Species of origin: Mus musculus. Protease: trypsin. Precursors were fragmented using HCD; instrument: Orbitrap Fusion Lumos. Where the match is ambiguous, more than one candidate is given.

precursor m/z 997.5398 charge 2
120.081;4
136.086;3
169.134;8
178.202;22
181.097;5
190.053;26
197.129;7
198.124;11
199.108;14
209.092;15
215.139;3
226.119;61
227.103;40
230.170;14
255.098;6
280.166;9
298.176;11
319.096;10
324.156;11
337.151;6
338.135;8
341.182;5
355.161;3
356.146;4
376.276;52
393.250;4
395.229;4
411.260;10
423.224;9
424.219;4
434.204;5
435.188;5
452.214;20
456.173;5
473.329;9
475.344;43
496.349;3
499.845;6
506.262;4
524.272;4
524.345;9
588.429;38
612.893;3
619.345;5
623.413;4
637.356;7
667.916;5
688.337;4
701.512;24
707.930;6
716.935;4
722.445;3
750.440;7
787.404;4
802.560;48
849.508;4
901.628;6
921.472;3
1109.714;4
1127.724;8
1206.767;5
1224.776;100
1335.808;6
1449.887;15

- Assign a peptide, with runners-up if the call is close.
  [Acetyl]-M[Oxidation]EPEPQPEPVTLLVK[TMT6plex] 0.99

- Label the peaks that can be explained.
  y9 1224.776, int PQ 226.119, y1 376.276, y5 802.560, y2 475.344, int EP 227.103, y3 588.429, b1 190.053, y4 701.512, int PEPQ 452.214, y11 1449.887, int EP-H2O 209.092, int EP-CO 199.108, cleaved tag 230.170, int PVT 298.176, int PEP 324.156, int PQ-CO 198.124, int PVTL 411.260, b2 319.096, int PEPV 423.224, int PVT-H2O 280.166, int PVTLL 524.345, int EPE-H2O 338.135, y8 1127.724, int PV-CO 169.134, int PEPVTL 637.356, int PV 197.129, y7(2+) 499.845, int EPQ-H2O 337.151, b2-CH4SO 255.098, y6 901.628, y10-NH3 1335.808, y9-H2O 1206.767, y10-H2O(2+) 667.916, int EPE 356.146, y11-NH3(2+) 716.935, int PEPVT 524.272, int PVTLLV 623.413, y8-H2O 1109.714, y9(2+) 612.893, int TL 215.139, int EPQ 355.161

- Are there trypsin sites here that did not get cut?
  There are none.

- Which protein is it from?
  Homocysteine-responsive endoplasmic reticulum-resident ubiquitin-like domain member 1 protein (Herpud1, Q9JJK5), residues 1 to 15.

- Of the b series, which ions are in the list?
  b1 and b2.

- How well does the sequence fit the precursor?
  theoretical_mz=997.5395; error=+0.3 ppm.